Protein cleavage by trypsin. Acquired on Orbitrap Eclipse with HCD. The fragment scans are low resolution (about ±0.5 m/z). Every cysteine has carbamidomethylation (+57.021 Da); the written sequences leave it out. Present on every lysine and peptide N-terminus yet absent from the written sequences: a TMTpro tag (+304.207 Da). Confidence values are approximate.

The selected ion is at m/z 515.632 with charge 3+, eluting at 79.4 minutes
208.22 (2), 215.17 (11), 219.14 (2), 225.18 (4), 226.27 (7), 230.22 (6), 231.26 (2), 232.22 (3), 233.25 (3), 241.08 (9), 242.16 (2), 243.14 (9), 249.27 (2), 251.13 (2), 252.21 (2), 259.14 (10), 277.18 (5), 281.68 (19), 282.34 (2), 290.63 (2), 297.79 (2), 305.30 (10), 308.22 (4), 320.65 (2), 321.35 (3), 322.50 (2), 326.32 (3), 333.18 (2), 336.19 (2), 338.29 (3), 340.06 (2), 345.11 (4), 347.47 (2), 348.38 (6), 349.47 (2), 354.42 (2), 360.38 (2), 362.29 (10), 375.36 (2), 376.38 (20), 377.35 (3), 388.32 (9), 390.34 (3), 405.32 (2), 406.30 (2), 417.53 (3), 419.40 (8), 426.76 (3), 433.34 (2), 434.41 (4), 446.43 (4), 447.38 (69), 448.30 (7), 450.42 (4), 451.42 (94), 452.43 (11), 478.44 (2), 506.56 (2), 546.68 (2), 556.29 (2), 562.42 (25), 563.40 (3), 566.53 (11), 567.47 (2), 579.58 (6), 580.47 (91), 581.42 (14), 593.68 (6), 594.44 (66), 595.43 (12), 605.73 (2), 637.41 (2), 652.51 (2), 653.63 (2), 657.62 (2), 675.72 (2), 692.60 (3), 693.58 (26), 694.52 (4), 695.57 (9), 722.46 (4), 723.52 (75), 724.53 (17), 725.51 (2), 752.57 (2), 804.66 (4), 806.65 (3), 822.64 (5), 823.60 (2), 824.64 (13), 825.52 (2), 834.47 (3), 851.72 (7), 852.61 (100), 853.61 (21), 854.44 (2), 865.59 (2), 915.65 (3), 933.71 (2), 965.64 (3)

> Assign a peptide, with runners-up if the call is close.
1. AAFEELEK 0.99

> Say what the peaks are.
{"a1": 348.38, "b4++": 362.29, "b1": 376.38, "b1 13C": 377.35, "a2": 419.40, "y1-NH3": 434.41, "b2": 447.38, "b2 13C": 448.30, "y1": 451.42, "y1 13C": 452.43, "y2-H2O": 562.42, "a3": 566.53, "y2": 580.47, "y2 13C": 581.42, "b3": 594.44, "b3 13C": 595.43, "y3": 693.58, "y3 13C": 694.52, "b4": 723.52, "b4 13C": 724.53, "y4": 822.64, "y4 13C": 823.60, "b5": 852.61, "b5 13C": 853.61, "b6": 965.64}

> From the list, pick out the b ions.
b1, b2, b3, b4, b5 and b6.

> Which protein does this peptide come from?
Golgin subfamily A member 4 (GOLGA4, Q13439), residues 411 to 418.

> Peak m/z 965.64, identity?
mz=965.64; ion=b6; description=the first 6 residues (AAFEEL), charge 1+